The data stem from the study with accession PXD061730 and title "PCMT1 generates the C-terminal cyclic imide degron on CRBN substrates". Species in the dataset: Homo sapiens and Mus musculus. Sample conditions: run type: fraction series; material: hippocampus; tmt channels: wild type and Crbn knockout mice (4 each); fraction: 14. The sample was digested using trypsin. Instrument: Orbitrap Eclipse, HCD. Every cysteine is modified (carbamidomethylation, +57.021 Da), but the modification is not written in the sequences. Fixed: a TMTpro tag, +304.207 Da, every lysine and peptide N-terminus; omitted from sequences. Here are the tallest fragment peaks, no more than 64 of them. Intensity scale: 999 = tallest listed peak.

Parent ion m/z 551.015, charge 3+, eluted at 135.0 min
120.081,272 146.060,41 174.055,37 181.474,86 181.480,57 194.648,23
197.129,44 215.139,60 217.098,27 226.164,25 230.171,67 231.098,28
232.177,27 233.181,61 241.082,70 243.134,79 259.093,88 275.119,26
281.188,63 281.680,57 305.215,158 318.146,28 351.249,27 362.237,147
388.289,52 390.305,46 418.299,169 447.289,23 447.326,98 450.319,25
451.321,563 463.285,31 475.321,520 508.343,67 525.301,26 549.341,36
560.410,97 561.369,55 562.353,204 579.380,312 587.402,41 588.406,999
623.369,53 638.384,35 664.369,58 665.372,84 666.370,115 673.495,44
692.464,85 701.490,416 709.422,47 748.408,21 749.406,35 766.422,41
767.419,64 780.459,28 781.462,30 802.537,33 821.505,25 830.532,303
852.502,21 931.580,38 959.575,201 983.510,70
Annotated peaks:
ion	m/z
y1+ +K	451.32
y1++	226.16
y2+ +Q	579.38
y3+ +L	692.46
y4+ +E	821.51
b1+ +G	362.24
b2+ +L	475.32
b3+ +L	588.41
b4+ +L	701.49
b5+ +E	830.53
b6+ +E	959.58
y2-H2O+	561.37
y2-NH3+	562.35
y2-NH3++	281.68
a2+	447.33
a3+	560.41
a4+	673.50
a5+	802.54
a6+	931.58
int LE-CO	215.14
int EE-CO	231.10
int EE-H2O	241.08
int LE	243.13
int EE	259.09
intact tag	305.22
Sequence: GLLLEELQK (99%)
Mods: only the fixed ones | Theoretical neutral mass: 1650.0213 Da | Explained intensity: 69% | Cleavages seen: 8 of 8 | Precursor neutral mass: 1650.023 Da | Order taken from the database: none